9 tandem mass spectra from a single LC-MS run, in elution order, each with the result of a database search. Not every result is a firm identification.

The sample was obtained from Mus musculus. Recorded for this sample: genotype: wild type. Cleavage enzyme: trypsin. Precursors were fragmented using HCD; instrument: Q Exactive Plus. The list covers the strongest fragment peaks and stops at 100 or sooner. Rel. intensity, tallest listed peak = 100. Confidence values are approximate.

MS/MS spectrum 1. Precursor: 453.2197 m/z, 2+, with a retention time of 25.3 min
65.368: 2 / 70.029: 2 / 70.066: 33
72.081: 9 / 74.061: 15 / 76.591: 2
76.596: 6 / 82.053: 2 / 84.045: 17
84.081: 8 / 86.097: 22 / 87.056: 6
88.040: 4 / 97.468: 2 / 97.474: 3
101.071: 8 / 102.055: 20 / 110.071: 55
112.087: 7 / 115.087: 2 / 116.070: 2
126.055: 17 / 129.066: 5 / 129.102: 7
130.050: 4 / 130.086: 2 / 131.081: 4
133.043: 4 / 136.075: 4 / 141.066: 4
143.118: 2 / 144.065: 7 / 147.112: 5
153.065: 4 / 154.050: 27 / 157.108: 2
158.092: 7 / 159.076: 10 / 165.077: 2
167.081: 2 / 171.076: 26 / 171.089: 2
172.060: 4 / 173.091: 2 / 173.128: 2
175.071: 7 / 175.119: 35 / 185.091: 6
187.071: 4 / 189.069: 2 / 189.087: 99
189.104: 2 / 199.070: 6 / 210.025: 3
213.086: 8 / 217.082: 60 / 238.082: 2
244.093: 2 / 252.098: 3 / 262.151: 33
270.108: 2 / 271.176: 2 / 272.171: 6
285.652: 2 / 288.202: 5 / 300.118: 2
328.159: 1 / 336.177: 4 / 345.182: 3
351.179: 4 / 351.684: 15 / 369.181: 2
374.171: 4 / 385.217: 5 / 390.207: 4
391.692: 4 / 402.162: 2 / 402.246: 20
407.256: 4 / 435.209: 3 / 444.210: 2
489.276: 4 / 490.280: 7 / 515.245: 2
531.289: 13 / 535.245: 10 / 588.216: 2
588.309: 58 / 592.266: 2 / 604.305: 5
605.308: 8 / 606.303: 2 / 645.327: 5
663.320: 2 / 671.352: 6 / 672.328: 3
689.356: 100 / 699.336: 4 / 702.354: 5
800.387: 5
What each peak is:
| m/z | ion |
|---|---|
| 689.356 | y6+ |
| 189.087 | a2+ |
| 217.082 | b2+ |
| 588.309 | y5+ |
| 175.119 | y1+ |
| 86.097 | L/I immonium |
| 102.055 | E immonium |
| 402.246 | y3+ |
| 84.045 | E-H2O immonium |
| 74.061 | T immonium |
| 531.289 | y4+ |
| 159.076 | int. TG |
| 158.092 | y1-NH3+ |
| 112.087 | R-NH3 immonium |
| 671.352 | y6-H2O+ |
| 199.070 | b2-H2O+ |
| 87.056 | N immonium |
| 800.387 | y7-H2O+ |
| 288.202 | y2+ |
| 385.217 | y3-NH3+ |
| 141.066 | int. TG-H2O |
| 336.177 | y6-H2O++ |
| 187.071 | int. GE |
| 131.081 | int. TG-CO |
| 345.182 | y6++ |
| 672.328 | y6-NH3+ |
| 444.210 | parent-H2O++ |
| 402.162 | int. TGEN |
| 244.093 | int. EN |
| 300.118 | b3-H2O+ |
| 157.108 | y1-H2O+ |
| 285.652 | y5-H2O++ |
| 271.176 | y2-NH3+ |
Leading candidate: SETGENIR
Assignment confidence: 99%
Other possibilities: -
Formula: C35H60N12O16 | Intensity explained: 56% | Bonds covered: 6 of 7 | Peptide ends: one end was not made by the enzyme

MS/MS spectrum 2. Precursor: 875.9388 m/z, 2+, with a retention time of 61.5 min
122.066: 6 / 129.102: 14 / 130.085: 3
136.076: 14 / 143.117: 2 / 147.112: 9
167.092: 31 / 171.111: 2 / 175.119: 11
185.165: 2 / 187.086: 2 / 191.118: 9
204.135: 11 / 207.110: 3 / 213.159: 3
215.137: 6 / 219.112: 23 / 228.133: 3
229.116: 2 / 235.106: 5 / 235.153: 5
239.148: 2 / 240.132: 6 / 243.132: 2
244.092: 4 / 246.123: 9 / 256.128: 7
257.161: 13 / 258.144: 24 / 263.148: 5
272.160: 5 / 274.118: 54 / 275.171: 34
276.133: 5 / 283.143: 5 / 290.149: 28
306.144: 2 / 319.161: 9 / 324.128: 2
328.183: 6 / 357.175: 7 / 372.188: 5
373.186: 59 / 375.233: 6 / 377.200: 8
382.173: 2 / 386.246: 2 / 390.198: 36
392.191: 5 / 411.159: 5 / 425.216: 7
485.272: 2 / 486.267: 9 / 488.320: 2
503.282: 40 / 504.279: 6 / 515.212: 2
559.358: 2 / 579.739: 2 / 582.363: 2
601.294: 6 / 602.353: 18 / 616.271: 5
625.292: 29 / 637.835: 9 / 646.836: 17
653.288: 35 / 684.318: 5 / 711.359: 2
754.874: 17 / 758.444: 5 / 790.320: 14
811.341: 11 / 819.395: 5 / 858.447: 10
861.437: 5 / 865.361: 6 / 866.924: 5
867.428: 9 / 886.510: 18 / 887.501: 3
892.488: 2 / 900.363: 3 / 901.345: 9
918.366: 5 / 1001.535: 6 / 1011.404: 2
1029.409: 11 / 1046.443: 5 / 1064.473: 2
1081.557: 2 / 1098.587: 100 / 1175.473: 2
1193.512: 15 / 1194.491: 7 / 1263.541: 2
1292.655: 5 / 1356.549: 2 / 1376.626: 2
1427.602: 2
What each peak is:
| m/z | ion |
|---|---|
| 1098.587 | y10+ |
| 653.288 | b5+ |
| 625.292 | a5+ |
| 886.510 | y8+ |
| 646.836 | y11++ |
| 754.874 | y13++ |
| 175.119 | y1+ |
| 637.835 | y11-H2O++ |
| 867.428 | parent-NH3++ |
| 865.361 | b7+ |
| 375.233 | y3+ |
| 1001.535 | y9+ |
| 215.137 | a2+ |
| 1292.655 | y11+ |
| 866.924 | parent-H2O++ |
| 758.444 | y7+ |
| 819.395 | y14++ |
| 411.159 | int. SEH[Carbamidomethyl] |
| 1046.443 | b9-H2O+ |
| 711.359 | y12++ |
| 1376.626 | b12+ |
| 243.132 | b2+ |
| 1064.473 | b9+ |
| 559.358 | y5+ |
| 1263.541 | b11+ |
| 1081.557 | y10-NH3+ |
| 488.320 | y4+ |
| 1175.473 | b10-NH3+ |
Leading candidate: LESEH[Carbamidomethyl]PDQAQAILSR
Assignment confidence: 75%
Other possibilities: something unlisted - 25%

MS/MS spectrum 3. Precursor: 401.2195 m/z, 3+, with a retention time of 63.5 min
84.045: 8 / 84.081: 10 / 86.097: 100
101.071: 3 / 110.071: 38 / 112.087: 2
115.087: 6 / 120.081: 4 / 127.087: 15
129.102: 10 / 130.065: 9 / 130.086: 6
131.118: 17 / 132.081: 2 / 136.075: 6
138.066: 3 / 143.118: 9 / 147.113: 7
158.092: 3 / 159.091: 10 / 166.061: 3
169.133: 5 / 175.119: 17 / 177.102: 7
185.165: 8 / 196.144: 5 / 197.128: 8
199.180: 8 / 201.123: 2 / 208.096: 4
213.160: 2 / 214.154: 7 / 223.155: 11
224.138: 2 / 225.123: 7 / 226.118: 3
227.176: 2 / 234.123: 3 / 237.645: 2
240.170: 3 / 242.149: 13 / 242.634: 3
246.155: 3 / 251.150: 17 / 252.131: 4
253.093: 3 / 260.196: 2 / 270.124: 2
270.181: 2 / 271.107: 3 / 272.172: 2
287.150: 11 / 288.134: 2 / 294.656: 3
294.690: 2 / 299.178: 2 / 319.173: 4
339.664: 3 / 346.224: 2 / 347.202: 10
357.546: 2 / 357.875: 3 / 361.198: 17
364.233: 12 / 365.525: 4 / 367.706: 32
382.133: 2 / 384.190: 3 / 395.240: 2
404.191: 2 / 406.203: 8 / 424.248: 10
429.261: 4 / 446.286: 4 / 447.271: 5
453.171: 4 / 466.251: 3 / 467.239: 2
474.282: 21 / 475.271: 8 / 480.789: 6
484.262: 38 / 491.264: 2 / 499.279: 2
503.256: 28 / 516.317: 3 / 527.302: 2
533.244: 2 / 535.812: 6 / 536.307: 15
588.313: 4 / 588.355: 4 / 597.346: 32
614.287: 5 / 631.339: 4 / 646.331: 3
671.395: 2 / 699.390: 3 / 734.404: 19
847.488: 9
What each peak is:
| m/z | ion |
|---|---|
| 86.097 | L/I immonium |
| 503.256 | y5+ |
| 474.282 | b3+ |
| 175.119 | y1+ |
| 361.198 | b2+ |
| 84.045 | Q-NH3 immonium |
| 406.203 | y4+ |
| 177.102 | a1+ |
| 614.287 | y6-NH3+ |
| 252.131 | y5++ |
| 120.081 | F immonium |
| 446.286 | a3+ |
| 319.173 | y3+ |
| 158.092 | y1-NH3+ |
| 699.390 | b5+ |
| 101.071 | Q immonium |
| 112.087 | R-NH3 immonium |
| 671.395 | a5+ |
| 499.279 | y9++ |
| 237.645 | b3++ |
Leading candidate: [Carbamidomethyl]-FRLPQPSSGR
Assignment confidence: 70%
Other possibilities: something unlisted - 30%

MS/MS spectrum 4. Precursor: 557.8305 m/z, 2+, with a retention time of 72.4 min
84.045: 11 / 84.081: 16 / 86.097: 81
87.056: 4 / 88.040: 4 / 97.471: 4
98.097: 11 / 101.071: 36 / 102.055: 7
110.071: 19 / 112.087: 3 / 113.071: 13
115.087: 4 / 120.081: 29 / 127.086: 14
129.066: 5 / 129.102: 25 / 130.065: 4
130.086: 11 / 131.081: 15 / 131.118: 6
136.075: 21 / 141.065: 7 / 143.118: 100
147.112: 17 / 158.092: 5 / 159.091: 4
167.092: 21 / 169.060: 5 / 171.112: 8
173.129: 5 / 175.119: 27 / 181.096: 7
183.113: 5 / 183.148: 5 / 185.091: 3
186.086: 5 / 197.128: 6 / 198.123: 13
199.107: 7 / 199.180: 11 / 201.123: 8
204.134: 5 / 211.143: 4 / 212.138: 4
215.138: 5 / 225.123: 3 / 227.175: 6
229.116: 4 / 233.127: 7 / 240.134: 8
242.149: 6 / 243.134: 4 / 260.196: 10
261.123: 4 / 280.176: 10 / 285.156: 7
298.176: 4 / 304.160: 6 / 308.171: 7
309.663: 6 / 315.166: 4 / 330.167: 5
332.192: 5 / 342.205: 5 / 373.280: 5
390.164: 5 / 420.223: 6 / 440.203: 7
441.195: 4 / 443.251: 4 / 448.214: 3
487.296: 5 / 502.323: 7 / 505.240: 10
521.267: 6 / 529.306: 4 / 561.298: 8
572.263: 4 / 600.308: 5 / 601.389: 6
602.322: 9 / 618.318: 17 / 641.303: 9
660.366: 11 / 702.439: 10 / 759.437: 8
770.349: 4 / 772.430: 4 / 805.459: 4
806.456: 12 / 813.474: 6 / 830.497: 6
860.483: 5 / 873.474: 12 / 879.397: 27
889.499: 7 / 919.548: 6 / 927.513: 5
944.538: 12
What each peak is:
| m/z | ion |
|---|---|
| 143.118 | a1+ |
| 86.097 | L/I immonium |
| 101.071 | Q immonium |
| 129.102 | y1-H2O+ |
| 147.112 | y1+ |
| 84.081 | K-NH3 immonium |
| 944.538 | y8+ |
| 84.045 | E-H2O immonium |
| 130.086 | y1-NH3+ |
| 260.196 | y2+ |
| 702.439 | y6+ |
| 171.112 | b1+ |
| 285.156 | b2+ |
| 502.323 | y4+ |
| 102.055 | E immonium |
| 813.474 | y7-NH3+ |
| 601.389 | y5+ |
| 830.497 | y7+ |
| 373.280 | y3+ |
| 927.513 | y8-NH3+ |
| 330.167 | int. TVE |
| 87.056 | N immonium |
| 443.251 | int. TVEI |
Leading candidate: [Carbamidomethyl]-INQTVEILK
Assignment confidence: 75%
Other possibilities: something unlisted - 25%

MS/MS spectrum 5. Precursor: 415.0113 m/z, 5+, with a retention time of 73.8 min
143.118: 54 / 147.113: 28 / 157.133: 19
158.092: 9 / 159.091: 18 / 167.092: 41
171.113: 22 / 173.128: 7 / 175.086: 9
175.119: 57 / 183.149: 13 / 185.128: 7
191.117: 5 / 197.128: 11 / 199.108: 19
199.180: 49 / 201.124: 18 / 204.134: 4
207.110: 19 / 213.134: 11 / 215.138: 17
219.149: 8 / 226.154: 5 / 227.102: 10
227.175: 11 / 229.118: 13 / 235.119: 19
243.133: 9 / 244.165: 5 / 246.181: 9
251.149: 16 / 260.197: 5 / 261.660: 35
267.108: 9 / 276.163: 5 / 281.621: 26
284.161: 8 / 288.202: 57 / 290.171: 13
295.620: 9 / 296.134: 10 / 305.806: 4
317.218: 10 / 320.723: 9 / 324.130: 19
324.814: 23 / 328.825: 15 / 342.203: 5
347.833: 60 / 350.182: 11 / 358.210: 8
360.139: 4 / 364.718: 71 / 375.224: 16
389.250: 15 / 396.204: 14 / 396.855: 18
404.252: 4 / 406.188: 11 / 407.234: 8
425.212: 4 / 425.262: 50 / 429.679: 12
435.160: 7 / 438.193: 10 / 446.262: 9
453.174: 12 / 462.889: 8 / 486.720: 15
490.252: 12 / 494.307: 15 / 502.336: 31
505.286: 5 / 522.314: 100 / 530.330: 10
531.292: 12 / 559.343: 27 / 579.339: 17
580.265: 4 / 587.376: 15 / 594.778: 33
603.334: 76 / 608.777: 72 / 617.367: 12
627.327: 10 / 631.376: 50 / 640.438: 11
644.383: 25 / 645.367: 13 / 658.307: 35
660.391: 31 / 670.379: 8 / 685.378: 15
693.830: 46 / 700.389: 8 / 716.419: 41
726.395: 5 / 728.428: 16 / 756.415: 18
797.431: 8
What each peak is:
| m/z | ion |
|---|---|
| 522.314 | y4+ |
| 608.777 | b9++ |
| 175.119 | y1+ |
| 288.202 | y2+ |
| 425.262 | y3+ |
| 693.830 | b11++ |
| 167.092 | a1+ |
| 261.660 | y4++ |
| 658.307 | b10++ |
| 324.814 | b7+++ |
| 324.130 | b2+ |
| 756.415 | y6+ |
| 685.378 | y5+ |
| 486.720 | b7++ |
| 453.174 | b3+ |
| 429.679 | b6-NH3++ |
| 213.134 | y3++ |
| 406.188 | b9+++ |
| 438.193 | b6++ |
| 296.134 | a2+ |
| 295.620 | b4++ |
| 158.092 | y1-NH3+ |
| 462.889 | b11+++ |
| 435.160 | b3-H2O+ |
| 505.286 | y4-NH3+ |
| 360.139 | b5++ |
Leading candidate: [Carbamidomethyl]-HEEHERPPFVAYPHLR
Assignment confidence: 50%
Other possibilities: H[Carbamidomethyl]EEHERPPFVAYPHLR - 20%; something unlisted - 30%
The fragments leave the site open.

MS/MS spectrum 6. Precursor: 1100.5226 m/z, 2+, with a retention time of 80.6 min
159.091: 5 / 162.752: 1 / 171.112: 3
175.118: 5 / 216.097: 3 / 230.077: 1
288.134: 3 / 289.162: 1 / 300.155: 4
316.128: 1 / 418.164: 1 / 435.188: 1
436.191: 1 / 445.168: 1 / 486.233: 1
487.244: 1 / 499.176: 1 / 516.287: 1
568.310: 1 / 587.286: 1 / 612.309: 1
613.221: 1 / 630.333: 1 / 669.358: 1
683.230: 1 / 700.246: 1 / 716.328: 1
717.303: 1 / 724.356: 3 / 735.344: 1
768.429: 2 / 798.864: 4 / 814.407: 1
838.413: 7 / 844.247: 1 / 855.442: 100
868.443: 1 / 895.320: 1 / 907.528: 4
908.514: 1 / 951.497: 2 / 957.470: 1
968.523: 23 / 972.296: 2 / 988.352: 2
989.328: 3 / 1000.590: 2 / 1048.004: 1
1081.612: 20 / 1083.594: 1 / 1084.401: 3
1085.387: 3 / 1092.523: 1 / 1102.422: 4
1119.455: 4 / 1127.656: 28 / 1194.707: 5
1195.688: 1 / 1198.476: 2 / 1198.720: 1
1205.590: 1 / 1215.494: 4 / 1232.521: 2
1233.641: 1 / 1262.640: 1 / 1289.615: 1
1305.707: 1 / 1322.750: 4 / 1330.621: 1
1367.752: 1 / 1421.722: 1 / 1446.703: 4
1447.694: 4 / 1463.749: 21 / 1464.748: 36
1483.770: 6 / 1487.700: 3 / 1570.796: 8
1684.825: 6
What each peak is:
| m/z | ion |
|---|---|
| 855.442 | y7+ |
| 968.523 | y8+ |
| 1081.612 | y9+ |
| 1570.796 | y13+ |
| 838.413 | y7-NH3+ |
| 1483.770 | y12+ |
| 1684.825 | y14+ |
| 1194.707 | y10+ |
| 175.118 | y1+ |
| 1215.494 | b11-NH3+ |
| 1119.455 | b10+ |
| 1102.422 | b10-NH3+ |
| 989.328 | b9-NH3+ |
| 216.097 | b2+ |
| 988.352 | b9-H2O+ |
| 1232.521 | b11+ |
| 951.497 | y8-NH3+ |
| 445.168 | b4+ |
| 289.162 | y2+ |
| 499.176 | b5-NH3+ |
| 613.221 | b6-NH3+ |
| 630.333 | y5+ |
| 516.287 | y4+ |
| 230.077 | int. ND |
| 700.246 | b7-NH3+ |
Leading candidate: NTNDANSC[Carbamidomethyl]Q[Deamidated]IIIPQNQVNR
Assignment confidence: 95%
Other possibilities: -
Formula: C88H146N30O34S | Intensity explained: 54% | Bonds covered: 13 of 18

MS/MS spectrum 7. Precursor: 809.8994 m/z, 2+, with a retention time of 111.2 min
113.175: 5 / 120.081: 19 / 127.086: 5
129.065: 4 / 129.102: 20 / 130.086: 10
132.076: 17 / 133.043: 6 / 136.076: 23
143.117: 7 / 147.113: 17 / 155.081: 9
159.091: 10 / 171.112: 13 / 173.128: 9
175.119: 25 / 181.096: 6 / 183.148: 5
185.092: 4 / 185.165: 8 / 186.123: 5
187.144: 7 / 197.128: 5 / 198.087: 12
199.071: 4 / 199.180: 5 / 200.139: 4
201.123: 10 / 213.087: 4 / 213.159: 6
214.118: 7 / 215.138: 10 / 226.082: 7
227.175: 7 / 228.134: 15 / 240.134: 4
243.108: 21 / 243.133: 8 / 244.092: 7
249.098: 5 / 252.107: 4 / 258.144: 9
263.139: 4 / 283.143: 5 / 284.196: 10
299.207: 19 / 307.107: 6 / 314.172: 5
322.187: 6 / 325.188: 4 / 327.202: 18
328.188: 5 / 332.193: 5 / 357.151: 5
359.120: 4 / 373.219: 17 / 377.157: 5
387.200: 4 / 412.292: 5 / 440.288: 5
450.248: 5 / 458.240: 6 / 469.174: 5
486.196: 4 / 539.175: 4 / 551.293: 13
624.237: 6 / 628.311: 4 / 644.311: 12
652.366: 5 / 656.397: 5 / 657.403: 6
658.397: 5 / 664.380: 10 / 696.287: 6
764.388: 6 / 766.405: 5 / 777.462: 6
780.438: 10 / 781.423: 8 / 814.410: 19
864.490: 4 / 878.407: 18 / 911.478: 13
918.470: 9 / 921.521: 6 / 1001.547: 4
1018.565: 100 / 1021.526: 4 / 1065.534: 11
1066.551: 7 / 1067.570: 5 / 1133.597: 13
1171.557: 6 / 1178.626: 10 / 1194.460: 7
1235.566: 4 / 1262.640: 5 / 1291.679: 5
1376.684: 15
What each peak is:
| m/z | ion |
|---|---|
| 1018.565 | y9+ |
| 175.119 | y1+ |
| 243.108 | b2+ |
| 120.081 | F immonium |
| 1376.684 | y12+ |
| 1133.597 | y10+ |
| 551.293 | y4+ |
| 664.380 | y5+ |
| 258.144 | int. GSL |
| 226.082 | b2-NH3+ |
| 777.462 | y6+ |
| 921.521 | y8+ |
| 322.187 | y2+ |
| 469.174 | b4-NH3+ |
| 357.151 | b3+ |
| 1262.640 | y11+ |
| 450.248 | y3+ |
| 240.134 | int. GSL-H2O |
| 864.490 | y7+ |
| 486.196 | b4+ |
| 1001.547 | y9-NH3+ |
| 359.120 | int. NED |
Leading candidate: [Carbamidomethyl]-GQNEDPGSLLTQFR
Assignment confidence: 70%
Other possibilities: something unlisted - 30%

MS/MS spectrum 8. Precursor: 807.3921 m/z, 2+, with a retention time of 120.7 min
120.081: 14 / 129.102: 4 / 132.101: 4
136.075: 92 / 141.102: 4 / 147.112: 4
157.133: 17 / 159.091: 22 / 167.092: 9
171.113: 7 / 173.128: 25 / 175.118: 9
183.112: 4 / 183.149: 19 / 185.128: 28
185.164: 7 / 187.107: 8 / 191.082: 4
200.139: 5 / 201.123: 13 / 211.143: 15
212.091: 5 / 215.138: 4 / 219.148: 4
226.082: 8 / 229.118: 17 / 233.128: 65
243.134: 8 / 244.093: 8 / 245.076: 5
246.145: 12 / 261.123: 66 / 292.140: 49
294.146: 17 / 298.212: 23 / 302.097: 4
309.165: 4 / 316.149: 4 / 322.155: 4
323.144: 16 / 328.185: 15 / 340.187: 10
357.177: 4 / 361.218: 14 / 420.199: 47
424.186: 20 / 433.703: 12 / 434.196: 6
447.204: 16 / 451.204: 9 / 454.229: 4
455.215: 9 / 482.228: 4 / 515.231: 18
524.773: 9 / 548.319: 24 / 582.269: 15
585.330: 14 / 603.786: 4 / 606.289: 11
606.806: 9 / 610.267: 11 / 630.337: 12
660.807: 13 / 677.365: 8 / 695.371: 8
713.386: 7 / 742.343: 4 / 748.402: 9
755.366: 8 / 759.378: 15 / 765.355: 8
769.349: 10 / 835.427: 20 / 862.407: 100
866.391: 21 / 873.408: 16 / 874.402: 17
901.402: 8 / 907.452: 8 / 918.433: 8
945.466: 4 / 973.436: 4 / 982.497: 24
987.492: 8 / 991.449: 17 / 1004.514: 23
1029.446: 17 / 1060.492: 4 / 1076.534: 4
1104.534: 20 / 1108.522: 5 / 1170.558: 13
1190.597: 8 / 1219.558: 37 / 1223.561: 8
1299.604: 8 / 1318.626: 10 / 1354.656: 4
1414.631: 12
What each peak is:
| m/z | ion |
|---|---|
| 136.075 | Y immonium |
| 261.123 | b2+ |
| 233.128 | a2+ |
| 420.199 | int. PH[Carbamidomethyl]Q |
| 1004.514 | y8+ |
| 159.091 | W immonium |
| 866.391 | int. PYWPH[Carbamidomethyl]Q |
| 424.186 | b3+ |
| 515.231 | b7++ |
| 1029.446 | b7+ |
| 229.118 | y2-NH3+ |
| 873.408 | a6+ |
| 447.204 | int. PYW |
| 582.269 | a4+ |
| 759.378 | int. PH[Carbamidomethyl]QPIE |
| 585.330 | y5+ |
| 630.337 | int. PH[Carbamidomethyl]QPI |
| 246.145 | y2+ |
| 610.267 | b4+ |
| 340.187 | int. PIE |
| 451.204 | b6++ |
| 901.402 | b6+ |
| 987.492 | y8-NH3+ |
| 1190.597 | y9+ |
| 907.452 | y7+ |
| 695.371 | y6-H2O+ |
| 713.386 | y6+ |
| 357.177 | y3-H2O+ |
| 132.101 | y1+ |
| 454.229 | y7++ |
Leading candidate: YPYWPH[Carbamidomethyl]QPIENL
Assignment confidence: 90%
Other possibilities: -
Formula: C78H104N18O20 | Intensity explained: 41% | Bonds covered: 8 of 11

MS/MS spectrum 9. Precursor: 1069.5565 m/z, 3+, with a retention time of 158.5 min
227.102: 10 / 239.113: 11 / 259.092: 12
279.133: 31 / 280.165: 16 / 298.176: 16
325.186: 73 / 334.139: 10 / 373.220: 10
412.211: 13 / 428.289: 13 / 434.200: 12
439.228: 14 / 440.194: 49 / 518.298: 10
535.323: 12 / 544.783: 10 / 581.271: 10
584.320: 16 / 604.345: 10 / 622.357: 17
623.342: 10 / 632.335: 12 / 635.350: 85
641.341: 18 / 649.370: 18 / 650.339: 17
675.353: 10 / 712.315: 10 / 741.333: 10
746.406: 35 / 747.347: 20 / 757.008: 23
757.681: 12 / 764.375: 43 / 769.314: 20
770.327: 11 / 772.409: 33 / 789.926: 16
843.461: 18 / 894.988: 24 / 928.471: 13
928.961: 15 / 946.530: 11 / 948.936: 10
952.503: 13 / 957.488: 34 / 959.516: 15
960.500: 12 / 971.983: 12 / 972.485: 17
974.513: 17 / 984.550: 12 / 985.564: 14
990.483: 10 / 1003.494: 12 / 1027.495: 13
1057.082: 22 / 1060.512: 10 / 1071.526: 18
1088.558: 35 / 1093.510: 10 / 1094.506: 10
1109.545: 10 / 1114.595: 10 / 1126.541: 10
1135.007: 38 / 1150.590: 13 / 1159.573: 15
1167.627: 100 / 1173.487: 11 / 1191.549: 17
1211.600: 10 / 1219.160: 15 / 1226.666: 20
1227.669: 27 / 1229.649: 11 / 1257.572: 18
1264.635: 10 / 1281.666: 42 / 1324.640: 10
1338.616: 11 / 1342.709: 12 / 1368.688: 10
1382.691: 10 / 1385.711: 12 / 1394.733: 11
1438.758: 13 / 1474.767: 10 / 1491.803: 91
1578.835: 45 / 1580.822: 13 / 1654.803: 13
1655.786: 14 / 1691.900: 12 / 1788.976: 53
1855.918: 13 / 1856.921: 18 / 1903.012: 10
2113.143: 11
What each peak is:
| m/z | ion |
|---|---|
| 1167.627 | y10+ |
| 1491.803 | y13+ |
| 635.350 | y5+ |
| 325.186 | int. NPL |
| 1788.976 | y16+ |
| 440.194 | int. PPMN |
| 1578.835 | y14+ |
| 1281.666 | y11+ |
| 746.406 | y13++ |
| 957.488 | y8+ |
| 772.409 | y6+ |
| 894.988 | y16++ |
| 1057.082 | y19++ |
| 769.314 | b7+ |
| 649.370 | int. PLNPLN |
| 641.341 | y11++ |
| 622.357 | int. PLNPLS |
| 280.165 | int. PLS-H2O |
| 298.176 | int. PLS |
| 584.320 | y10++ |
| 789.926 | y14++ |
| 1219.160 | y22++ |
| 959.516 | y26+++ |
| 439.228 | int. NPLN |
| 1438.758 | y26++ |
| 1150.590 | y10-NH3+ |
| 1691.900 | y15+ |
| 259.092 | b2+ |
| 535.323 | int. PLNPL |
| 632.335 | y11-H2O++ |
| 2113.143 | y19+ |
| 1394.733 | y12+ |
| 1903.012 | y17+ |
| 1094.506 | b10+ 13C |
| 1264.635 | y11-NH3+ |
| 1474.767 | y13-NH3+ |
| 1093.510 | b10+ |
Leading candidate: EEAPPMNPLNPLNPLSPLNPLNAHPSLYR as its M+1 isotope
Assignment confidence: 99%
Other possibilities: -
Formula: C144H225N39O42S | Intensity explained: 53% | Bonds covered: 15 of 28